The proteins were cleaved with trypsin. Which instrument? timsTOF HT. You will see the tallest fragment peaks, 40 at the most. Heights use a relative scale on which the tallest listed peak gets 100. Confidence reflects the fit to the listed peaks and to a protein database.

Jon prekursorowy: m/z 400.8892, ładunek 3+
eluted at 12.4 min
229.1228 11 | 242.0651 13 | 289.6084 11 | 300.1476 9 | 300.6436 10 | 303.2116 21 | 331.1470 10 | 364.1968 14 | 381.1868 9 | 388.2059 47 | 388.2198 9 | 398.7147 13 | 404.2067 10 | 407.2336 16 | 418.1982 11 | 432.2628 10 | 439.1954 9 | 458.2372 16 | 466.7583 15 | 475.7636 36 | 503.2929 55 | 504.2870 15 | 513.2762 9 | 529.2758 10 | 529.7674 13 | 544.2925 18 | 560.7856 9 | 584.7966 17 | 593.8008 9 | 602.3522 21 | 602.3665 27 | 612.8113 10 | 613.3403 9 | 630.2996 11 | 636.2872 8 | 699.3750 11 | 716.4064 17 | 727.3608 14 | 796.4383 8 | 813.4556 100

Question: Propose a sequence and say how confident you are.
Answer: IHHPNVAEKR
Posterior probability: 0.99

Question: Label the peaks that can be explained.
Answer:
813.4556 → y7
503.2929 → y4
388.2059 → b3
475.7636 → y8++
602.3665 → y5
303.2116 → y2
544.2925 → y9++
716.4064 → y6
407.2336 → y7++
466.7583 → y8-H2O++
398.7147 → y7-NH3++
699.3750 → y6-NH3
432.2628 → y3
796.4383 → y7-NH3

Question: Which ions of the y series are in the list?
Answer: y2, y3, y4, y5, y6, y7, y8 and y9.